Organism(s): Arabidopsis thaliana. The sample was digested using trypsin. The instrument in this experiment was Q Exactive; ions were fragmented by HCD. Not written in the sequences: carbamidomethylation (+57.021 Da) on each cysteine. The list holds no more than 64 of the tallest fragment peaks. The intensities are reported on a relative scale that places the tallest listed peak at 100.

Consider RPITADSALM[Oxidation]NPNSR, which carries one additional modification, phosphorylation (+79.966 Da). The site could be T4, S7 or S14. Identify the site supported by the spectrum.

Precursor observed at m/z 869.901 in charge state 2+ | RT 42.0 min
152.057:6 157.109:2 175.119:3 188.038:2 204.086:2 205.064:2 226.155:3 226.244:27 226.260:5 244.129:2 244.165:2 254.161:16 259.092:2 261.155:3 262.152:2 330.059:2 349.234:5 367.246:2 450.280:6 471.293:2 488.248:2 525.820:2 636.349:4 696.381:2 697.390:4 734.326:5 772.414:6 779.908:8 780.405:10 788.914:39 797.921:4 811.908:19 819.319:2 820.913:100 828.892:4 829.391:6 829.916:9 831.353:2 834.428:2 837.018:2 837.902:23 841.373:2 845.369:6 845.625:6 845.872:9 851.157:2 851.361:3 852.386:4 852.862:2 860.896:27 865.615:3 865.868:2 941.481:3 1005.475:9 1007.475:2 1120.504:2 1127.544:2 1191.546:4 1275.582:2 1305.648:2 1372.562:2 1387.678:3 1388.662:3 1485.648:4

It sits on T4: RPIT[Phospho]ADSALM[Oxidation]NPNSR. Looking at y10 at 1120.504 and y11 at 1191.546, the match is with T4, not with S7. A modification at T4 accounts for b9 at 1005.475, y10 at 1120.504 and y11 at 1191.546, whereas one at S14 does not.

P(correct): 98%
Annotated peaks: [(175.119, "y1 +R"), (262.152, "y2 +S"), (1120.504, "y10"), (1191.546, "y11 +A"), (1372.562, "y12 +T[Phospho]"), (1485.648, "y13 +I"), (254.161, "b2 +RP"), (367.246, "b3 +I"), (734.326, "b6 +T[Phospho]AD"), (1005.475, "b9 +SAL"), (157.109, "y1-H2O"), (941.481, "y9-CH4SO"), (1127.544, "y11-CH4SO"), (1387.678, "y13-H3PO4"), (349.234, "b3-H2O"), (450.280, "b4-H3PO4"), (636.349, "b6-H3PO4"), (820.913, "precursor-H3PO4 2+"), (837.902, "precursor-CH4SO 2+"), (860.896, "precursor-H2O 2+")]